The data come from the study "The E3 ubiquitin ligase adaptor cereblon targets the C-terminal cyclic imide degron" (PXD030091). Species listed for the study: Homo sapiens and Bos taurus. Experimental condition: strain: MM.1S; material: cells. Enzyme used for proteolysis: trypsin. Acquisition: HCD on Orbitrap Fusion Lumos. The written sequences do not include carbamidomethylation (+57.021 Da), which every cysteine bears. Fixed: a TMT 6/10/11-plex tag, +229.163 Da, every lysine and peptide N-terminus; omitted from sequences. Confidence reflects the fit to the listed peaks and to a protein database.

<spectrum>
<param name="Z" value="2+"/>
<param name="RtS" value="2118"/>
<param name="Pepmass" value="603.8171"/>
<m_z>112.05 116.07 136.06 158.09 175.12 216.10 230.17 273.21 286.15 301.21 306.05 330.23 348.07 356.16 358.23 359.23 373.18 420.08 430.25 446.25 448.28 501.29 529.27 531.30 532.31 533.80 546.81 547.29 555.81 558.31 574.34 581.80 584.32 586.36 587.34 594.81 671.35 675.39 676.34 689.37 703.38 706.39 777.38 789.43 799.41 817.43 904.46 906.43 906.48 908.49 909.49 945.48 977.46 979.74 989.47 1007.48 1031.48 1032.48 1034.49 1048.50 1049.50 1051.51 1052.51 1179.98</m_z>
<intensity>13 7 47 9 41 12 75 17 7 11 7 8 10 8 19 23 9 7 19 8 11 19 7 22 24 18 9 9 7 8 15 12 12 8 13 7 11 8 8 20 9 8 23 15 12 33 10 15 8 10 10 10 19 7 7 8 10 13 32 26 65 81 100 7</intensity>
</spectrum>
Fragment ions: y1+ +R (175.12); y6+ (676.34); y7+ +T (777.38); y8+ +E (906.43); b1+ +A (301.21); b2+ +E (430.25); b3+ +T (531.30); b5+ +AS (689.37); b6+ +Q (817.43); b7+ +S (904.46); y1-NH3+ (158.09); y2-NH3+ (286.15); y3-NH3+ (373.18); b4-H2O+ (584.32); b5-H2O+ (671.35); b6-H2O+ (799.41); a1+ (273.21); a6+ (789.43); prec-H2O++ (594.81); cleaved tag (230.17)
Best candidate: AETASQSQR, 0.99
Chemical formula: C45[13C]4H84N15[15N]O19 | Monoisotopic mass: 1205.6203 Da | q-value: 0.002 | Observed mass: 1205.620 Da